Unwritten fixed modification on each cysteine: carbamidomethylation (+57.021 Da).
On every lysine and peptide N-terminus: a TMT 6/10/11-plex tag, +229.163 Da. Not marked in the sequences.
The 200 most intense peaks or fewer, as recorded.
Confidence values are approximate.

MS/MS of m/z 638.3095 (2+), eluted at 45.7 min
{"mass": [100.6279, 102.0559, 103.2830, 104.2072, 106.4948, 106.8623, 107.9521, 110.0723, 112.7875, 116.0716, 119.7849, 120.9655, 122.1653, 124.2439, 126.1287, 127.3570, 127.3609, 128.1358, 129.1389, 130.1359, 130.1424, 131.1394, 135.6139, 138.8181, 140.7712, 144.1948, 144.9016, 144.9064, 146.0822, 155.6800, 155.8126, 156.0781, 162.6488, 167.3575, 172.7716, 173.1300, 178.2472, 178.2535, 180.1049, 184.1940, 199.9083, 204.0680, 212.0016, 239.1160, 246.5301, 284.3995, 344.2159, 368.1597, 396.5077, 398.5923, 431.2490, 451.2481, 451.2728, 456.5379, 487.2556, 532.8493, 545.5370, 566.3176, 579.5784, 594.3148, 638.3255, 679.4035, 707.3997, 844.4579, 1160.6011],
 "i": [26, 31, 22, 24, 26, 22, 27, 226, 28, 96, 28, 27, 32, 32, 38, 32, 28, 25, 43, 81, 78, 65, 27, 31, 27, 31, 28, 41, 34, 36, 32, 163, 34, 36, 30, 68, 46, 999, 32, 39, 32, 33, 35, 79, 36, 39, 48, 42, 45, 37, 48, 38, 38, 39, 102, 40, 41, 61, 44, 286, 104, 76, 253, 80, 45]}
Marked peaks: y1 (156.0781), b1 (344.2159), b2 (431.2490), b3 (594.3148), b4 (707.3997), b5 (844.4579), b6^2 (487.2556), y2-CH4SO (239.1160), y3-CH4SO (368.1597), a3 (566.3176), a4 (679.4035), imm E (102.0559), imm H (110.0723), reporter ion (126.1287), reporter ion (128.1358), reporter ion (129.1389), reporter ion (130.1359), reporter ion (130.1424), reporter ion (131.1394)
What it could be:
- NSYIHEM(+15.99)H (confidence 99%)
Elemental formula: C52[13C]4H83N14[15N]O17S
Error: +10.0 ppm
Backbone bonds with an ion: 7 of 7
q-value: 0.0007
Source protein: Reductive dehalogenase (Dhaf_0711, B8FVY9)
Order taken from the database: none

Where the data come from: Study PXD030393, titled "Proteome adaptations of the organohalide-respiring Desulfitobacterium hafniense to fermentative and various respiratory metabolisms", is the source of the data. The sample was taken from Desulfitobacterium hafniense DCB-2. Experimental condition: strain: DCB-2; material: cells; extract: OFF-Gel peptide fraction; fraction: 08. The peptides come from proteins digested with trypsin. Instrument: Orbitrap Fusion Lumos; fragmentation: HCD.